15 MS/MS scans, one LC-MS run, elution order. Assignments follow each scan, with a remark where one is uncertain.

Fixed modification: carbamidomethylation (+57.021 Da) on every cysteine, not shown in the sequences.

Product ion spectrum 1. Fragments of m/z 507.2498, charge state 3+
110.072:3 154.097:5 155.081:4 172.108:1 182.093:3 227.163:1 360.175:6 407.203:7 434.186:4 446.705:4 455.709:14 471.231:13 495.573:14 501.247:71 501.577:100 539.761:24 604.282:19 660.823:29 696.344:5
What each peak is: y6²⁺ = 407.203 | y7²⁺ +Q = 471.231 | y8²⁺ +H = 539.761 | y9²⁺ +E = 604.282 | y10²⁺ +L = 660.823 | y11²⁺ +A = 696.344 | b2-H2O = 182.093 | a2 = 172.108 | precursor-H2O³⁺ = 501.247 | precursor-NH3³⁺ = 501.577 | Imm-H = 110.072
Peptide call: QALEHQHSERER - 99%
Backbone bonds with an ion: 6 of 11

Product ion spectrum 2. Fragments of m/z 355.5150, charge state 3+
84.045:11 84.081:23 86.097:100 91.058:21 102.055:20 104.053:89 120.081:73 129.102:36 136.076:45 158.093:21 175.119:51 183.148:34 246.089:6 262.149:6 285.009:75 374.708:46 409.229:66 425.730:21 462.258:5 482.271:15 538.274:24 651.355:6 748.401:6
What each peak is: y1 +R = 175.119 | y3 +PH = 409.229 | y4 +E = 538.274 | y5 +I = 651.355 | y6 +P = 748.401 | y6²⁺ = 374.708 | b2 +MN = 246.089 | y1-NH3 = 158.093 | Imm-E-H2O = 84.045 | Imm-L/I = 86.097 | Imm-E = 102.055 | Imm-M = 104.053
Peptide call: MNAPIEPHR - 99%
Backbone bonds with an ion: 6 of 8

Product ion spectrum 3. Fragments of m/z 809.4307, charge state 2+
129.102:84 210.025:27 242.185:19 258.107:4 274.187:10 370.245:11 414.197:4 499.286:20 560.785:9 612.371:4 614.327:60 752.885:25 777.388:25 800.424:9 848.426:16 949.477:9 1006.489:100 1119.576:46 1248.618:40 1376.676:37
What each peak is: y2 +VR = 274.187 | y6 = 614.327 | y7 +Y = 777.388 | y8 +A = 848.426 | y9 +T = 949.477 | y10 +G = 1006.489 | y11 +I = 1119.576 | y12 +E = 1248.618 | y13 +Q = 1376.676 | y14²⁺ +K = 752.885 | b2 +IK = 242.185 | b3 +Q = 370.245 | b4 +E = 499.286 | b5 +I = 612.371 | precursor-H2O²⁺ = 800.424 | int. QE = 258.107
Peptide call: IKQEIGTAYPGGEVR - 99%
Backbone bonds with an ion: 10 of 14

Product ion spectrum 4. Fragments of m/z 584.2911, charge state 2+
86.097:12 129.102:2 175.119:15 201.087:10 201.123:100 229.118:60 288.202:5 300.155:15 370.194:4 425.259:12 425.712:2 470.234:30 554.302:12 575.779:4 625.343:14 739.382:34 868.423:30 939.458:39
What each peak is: y1 +R = 175.119 | y2 +L = 288.202 | y3 +H = 425.259 | y4 +E = 554.302 | y5 +A = 625.343 | y6 +N = 739.382 | y6²⁺ = 370.194 | y7 +E = 868.423 | y8 +A = 939.458 | y8²⁺ = 470.234 | b2 +DL = 229.118 | b3 +A = 300.155 | y7-H2O²⁺ = 425.712 | a2 = 201.123 | precursor-NH3²⁺ = 575.779 | int. AE = 201.087 | Imm-L/I = 86.097
Peptide call: DLAENAEHLR - 99%
Backbone bonds with an ion: 8 of 9

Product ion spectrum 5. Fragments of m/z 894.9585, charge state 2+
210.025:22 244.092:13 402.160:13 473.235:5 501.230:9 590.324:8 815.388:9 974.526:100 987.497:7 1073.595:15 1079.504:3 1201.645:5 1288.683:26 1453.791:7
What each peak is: y5 = 590.324 | y9 = 974.526 | y10 +V = 1073.595 | y11 +Q = 1201.645 | y12 +S = 1288.683 | b4 = 402.160 | b5 +V = 501.230 | b8 +SQV = 815.388 | a5 = 473.235 | int. QD = 244.092
Peptide call: SAQDVSQVPSTVSVQTR - 90%
Backbone bonds with an ion: 6 of 16

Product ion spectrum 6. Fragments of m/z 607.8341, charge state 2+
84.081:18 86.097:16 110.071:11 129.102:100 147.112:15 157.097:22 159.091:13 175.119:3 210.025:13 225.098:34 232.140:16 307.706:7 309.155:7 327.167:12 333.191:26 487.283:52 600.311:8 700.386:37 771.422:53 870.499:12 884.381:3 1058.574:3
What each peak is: y1 +K = 147.112 | y6 = 700.386 | y7 +A = 771.422 | y8 +V = 870.499 | y10 +ST = 1058.574 | b2 +GV = 157.097 | b4-H2O = 327.167 | a2 = 129.102 | Imm-K-NH3 = 84.081 | Imm-L/I = 86.097
Peptide call: GVSTVAPDLVEK - 90%
Backbone bonds with an ion: 5 of 11

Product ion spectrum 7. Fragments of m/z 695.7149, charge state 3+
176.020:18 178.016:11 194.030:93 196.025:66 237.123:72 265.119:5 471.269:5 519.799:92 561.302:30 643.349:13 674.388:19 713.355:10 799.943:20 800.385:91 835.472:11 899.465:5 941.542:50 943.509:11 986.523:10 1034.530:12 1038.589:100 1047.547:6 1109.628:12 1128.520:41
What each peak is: y4 = 561.302 | y5 +I = 674.388 | y8 +PAV = 941.542 | y8²⁺ = 471.269 | y9 +P = 1038.589 | y9²⁺ = 519.799 | y10 +A = 1109.628 | y14²⁺ = 799.943 | y15²⁺ +A = 835.472 | y18²⁺ +SNT = 986.523 | b10 = 1047.547
Peptide call: LSNTAFVDKAPPAVIEKER - 90%
Backbone bonds with an ion: 8 of 18

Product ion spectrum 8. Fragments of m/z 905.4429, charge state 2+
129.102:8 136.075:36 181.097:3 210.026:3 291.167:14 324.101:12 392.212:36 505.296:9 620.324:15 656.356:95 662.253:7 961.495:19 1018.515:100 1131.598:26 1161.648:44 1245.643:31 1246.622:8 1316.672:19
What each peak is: y3 +SGK = 291.167 | y4 +T = 392.212 | y5 +I = 505.296 | y6 +D = 620.324 | y10 = 961.495 | y11 +G = 1018.515 | y12 +L = 1131.598 | y13 +N = 1245.643 | y14 +A = 1316.672 | y1-H2O = 129.102 | b6-NH3 = 662.253 | int. YC = 324.101 | Imm-Y = 136.075
Peptide call: GIYCANLGGGQVDITSGK - 75%; else GLYCANLGGGQVDITSGK - 25%
The I/L forms fit the peaks equally well.

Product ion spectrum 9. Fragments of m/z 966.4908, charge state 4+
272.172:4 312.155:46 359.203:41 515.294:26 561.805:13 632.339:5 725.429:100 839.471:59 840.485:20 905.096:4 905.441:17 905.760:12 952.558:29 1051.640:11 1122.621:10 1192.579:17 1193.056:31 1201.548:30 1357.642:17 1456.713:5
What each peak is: y3 +PSR = 359.203 | y5 +GV = 515.294 | y7 +PL = 725.429 | y8 +N = 839.471 | y9 +L = 952.558 | b11 = 1122.621 | b11²⁺ = 561.805 | b26³⁺ = 905.096 | b23-NH3²⁺ = 1193.056 | int. PVD = 312.155
Peptide call: HGNKGVVSVIMPVEDM[Oxidation]PHDANGTPVDVVLNPLGVPSR - 85%; else HGNKGVVSVIM[Oxidation]PVEDMPHDANGTPVDVVLNPLGVPSR - 5%
The peaks do not settle the modification site.
Backbone bonds with an ion: 7 of 36

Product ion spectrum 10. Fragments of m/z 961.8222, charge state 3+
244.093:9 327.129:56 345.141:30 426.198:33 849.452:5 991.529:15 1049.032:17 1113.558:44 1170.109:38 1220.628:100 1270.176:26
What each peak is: y16²⁺ = 849.452 | y19²⁺ +NGI = 991.529 | y20²⁺ +D = 1049.032 | y21²⁺ +E = 1113.558 | y22²⁺ +L = 1170.109 | y23²⁺ +T = 1220.628 | y24²⁺ +V = 1270.176 | b3 +DAG = 244.093 | b4 +T = 345.141 | b4-H2O = 327.129 | b5-H2O = 426.198
Peptide call: DAGTVTLEDNGIGMSREDVIAHLGTIAK - 90%
Backbone bonds with an ion: 8 of 27

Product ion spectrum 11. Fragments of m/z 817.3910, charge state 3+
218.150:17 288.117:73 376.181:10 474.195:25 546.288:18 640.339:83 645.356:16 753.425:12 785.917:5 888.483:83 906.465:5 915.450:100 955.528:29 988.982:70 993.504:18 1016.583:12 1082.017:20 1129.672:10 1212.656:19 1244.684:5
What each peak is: y2 +AK = 218.150 | y8 = 888.483 | y9 +K = 1016.583 | y10 +L = 1129.672 | y11 +D = 1244.684 | y13²⁺ +YY = 785.917 | y16²⁺ +GSD = 915.450 | y17²⁺ +F = 988.982 | y18²⁺ +W = 1082.017 | b3 +TGE = 288.117 | b4 +W = 474.195 | y5-NH3 = 546.288
Peptide call: TGEWFGSDYYDLKPDLMTIAK - 90%
Backbone bonds with an ion: 9 of 20

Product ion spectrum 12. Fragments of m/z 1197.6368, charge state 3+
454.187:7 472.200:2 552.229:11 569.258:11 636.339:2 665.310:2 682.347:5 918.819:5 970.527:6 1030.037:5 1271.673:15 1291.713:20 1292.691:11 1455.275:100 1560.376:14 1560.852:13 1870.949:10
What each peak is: y12 = 1271.673 | y12²⁺ = 636.339 | y18 = 1870.949 | y24²⁺ = 1291.713 | y27²⁺ +PTE = 1455.275 | y29²⁺ +PI = 1560.376 | b4 = 472.200 | b5 +P = 569.258 | b6 +I = 682.347 | b4-H2O = 454.187 | b5-NH3 = 552.229 | b6-NH3 = 665.310
Peptide call: ELDNPIPTEPLLFIKPGSCVVPAEGGFKIPAER - 60%

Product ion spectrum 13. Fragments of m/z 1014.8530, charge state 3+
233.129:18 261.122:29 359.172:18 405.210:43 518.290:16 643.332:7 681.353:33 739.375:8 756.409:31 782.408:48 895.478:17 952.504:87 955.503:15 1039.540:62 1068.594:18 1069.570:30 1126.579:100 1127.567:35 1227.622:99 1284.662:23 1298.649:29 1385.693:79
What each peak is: y3 +TER = 405.210 | y4 +L = 518.290 | y5 +Y = 681.353 | y6 +T = 782.408 | y7 +L = 895.478 | y8 +G = 952.504 | y9 +S = 1039.540 | y10 +S = 1126.579 | y11 +T = 1227.622 | y12 +A = 1298.649 | y13 +S = 1385.693 | b3 +VVC = 359.172 | b6 +LGN = 643.332 | b7 +L = 756.409 | b9 +AQ = 955.503 | b10 +I = 1068.594 | b12 +DT = 1284.662 | b7-NH3 = 739.375 | int. PY-CO = 233.129 | int. PY = 261.122
Peptide call: VVCLGNLAQIDTPYLSATSSGLTYLTER - 99%
Backbone bonds with an ion: 17 of 27

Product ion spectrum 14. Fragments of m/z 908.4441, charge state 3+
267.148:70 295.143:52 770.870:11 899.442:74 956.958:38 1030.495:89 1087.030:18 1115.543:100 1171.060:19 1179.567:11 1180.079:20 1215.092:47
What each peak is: y15²⁺ = 770.870 | y18²⁺ +GSL = 899.442 | y19²⁺ +D = 956.958 | y20²⁺ +F = 1030.495 | y21²⁺ +L = 1087.030 | y22²⁺ +G = 1115.543 | y23²⁺ +Q = 1179.567 | y24²⁺ +A = 1215.092 | b2 +FF = 295.143 | y23-NH3²⁺ = 1171.060 | a2 = 267.148 | y23²⁺ M+1 = 1180.079
Peptide call: FFAQGLFDGSLGFGGEESAGASFLRR - 90%
Backbone bonds with an ion: 8 of 25

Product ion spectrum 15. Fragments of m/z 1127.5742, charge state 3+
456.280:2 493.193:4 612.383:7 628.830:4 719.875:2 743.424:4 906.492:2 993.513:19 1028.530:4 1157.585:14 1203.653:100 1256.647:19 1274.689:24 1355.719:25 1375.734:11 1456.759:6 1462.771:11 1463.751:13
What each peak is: y5 = 456.280 | y6 +R = 612.383 | y7 +M = 743.424 | y8 +Y = 906.492 | y9 +S = 993.513 | y11 +PI = 1203.653 | y12 +A = 1274.689 | y13 +T = 1375.734 | y14 +S = 1462.771 | b9 = 1028.530 | b10 +E = 1157.585 | b11 +V = 1256.647 | b11²⁺ = 628.830 | b12 +V = 1355.719 | b13 +T = 1456.759 | b13-H2O²⁺ = 719.875 | int. TFED = 493.193
Peptide call: KLIAETDAWEVVTFEDASTAPISYMRPVAAV - 90%
Backbone bonds with an ion: 14 of 30

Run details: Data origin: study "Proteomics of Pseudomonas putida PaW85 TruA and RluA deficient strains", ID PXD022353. The sample originates from Pseudomonas putida KT2440. Sample conditions: strain: PaW85 (KT2440 isogenic); material: whole cells; genotype: rluA deletion; medium: M9 glucose + casamino acids; time: mid-log phase. Digestion protease: trypsin. Data were collected on LTQ Orbitrap XL.